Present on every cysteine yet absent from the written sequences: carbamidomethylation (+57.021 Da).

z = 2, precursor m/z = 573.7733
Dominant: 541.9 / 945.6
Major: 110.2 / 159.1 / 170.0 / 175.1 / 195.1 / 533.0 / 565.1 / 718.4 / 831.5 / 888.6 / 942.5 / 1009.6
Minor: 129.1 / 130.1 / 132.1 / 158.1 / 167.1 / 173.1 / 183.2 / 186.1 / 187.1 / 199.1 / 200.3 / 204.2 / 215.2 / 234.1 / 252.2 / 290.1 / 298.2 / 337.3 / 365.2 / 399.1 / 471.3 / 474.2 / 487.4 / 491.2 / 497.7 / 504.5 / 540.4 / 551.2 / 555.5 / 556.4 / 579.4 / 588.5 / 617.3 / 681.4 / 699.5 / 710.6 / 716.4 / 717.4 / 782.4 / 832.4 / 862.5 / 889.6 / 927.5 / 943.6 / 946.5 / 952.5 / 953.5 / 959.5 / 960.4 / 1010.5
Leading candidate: HGGITLMM[Oxidation]DR
Probability correct: 60%
Competing matches: HGGITLM[Oxidation]MDR (35%)
Precursor neutral mass: 1145.532 Da
Ion assignments for the first candidate:
- 167.1: a2
- 175.1: y1
- 195.1: b2
- 234.1: b3-H2O
- 252.2: b3
- 290.1: y2
- 337.3: a4
- 365.2: b4
- 551.2: y4-NH3
- 565.1: prec-H2O 2+
- 579.4: b6
- 681.4: y5
- 710.6: b7
- 782.4: y6
- 952.5: y8
- 953.5: y8 iso1
- 1009.6: y9
- 1010.5: y9 iso1

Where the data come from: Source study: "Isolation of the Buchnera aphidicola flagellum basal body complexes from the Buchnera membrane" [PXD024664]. The material is from Buchnera aphidicola str. APS (Acyrthosiphon pisum). Conditions of this sample: strain: APS (symbiont of Acyrthosiphon pisum); material: Buchnera cells isolated from pea aphids; host: Acyrthosiphon pisum line LSR1, 4th instar. Peptides were produced with trypsin as the protease. The instrument was Orbitrap Fusion. Fragment tolerance: 0.5 m/z.